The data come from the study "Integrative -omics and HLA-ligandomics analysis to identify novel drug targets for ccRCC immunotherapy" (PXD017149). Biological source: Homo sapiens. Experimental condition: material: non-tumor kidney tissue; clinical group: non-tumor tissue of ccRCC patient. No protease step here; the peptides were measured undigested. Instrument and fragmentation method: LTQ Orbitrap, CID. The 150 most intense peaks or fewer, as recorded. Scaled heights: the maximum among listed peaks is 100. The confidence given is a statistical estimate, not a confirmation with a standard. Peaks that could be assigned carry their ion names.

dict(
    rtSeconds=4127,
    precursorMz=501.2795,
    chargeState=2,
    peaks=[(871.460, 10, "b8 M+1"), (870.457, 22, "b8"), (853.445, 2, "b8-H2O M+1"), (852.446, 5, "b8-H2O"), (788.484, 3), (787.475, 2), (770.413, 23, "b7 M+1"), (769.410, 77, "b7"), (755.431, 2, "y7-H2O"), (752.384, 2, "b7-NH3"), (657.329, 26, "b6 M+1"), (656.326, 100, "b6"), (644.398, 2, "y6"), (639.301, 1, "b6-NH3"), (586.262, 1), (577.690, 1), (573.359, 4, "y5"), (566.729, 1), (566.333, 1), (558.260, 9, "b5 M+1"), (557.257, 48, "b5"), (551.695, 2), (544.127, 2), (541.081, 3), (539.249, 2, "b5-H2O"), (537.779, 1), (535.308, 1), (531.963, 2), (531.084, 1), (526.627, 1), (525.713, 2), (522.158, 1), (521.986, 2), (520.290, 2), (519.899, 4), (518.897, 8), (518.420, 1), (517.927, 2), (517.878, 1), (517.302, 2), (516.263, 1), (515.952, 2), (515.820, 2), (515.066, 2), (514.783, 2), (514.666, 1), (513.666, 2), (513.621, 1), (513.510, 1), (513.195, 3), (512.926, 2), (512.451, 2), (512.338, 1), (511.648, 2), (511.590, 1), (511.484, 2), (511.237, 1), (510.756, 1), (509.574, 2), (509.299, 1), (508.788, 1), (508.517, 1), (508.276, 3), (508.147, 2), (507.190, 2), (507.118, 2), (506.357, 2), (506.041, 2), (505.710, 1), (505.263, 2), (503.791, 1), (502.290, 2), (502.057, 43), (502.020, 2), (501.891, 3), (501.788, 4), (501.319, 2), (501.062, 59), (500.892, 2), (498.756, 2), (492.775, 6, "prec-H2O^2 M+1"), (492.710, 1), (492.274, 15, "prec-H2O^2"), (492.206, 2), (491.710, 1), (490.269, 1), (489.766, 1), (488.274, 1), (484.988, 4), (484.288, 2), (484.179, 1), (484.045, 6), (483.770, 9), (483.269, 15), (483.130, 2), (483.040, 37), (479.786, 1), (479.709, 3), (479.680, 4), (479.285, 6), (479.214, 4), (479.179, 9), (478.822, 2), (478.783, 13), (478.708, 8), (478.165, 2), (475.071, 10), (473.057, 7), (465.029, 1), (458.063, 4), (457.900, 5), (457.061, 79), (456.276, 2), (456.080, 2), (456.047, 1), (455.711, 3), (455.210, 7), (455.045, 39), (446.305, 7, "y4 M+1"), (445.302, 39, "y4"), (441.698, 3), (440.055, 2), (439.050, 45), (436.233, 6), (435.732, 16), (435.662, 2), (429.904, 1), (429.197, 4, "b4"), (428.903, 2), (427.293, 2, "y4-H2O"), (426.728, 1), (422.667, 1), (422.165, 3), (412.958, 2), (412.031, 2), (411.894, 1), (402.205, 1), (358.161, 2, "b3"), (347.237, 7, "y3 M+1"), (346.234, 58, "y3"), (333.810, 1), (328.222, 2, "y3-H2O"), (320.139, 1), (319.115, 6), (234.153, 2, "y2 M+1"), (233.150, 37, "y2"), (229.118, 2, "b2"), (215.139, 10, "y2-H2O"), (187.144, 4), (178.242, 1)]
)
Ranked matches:
1. VEEAQVITL (0.99)
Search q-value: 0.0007; Source protein: GA-binding protein alpha chain (GABPA, Q06546); Location: 138-146; Measured neutral mass: 1000.544 Da; Stretches of unproven order: V1-E2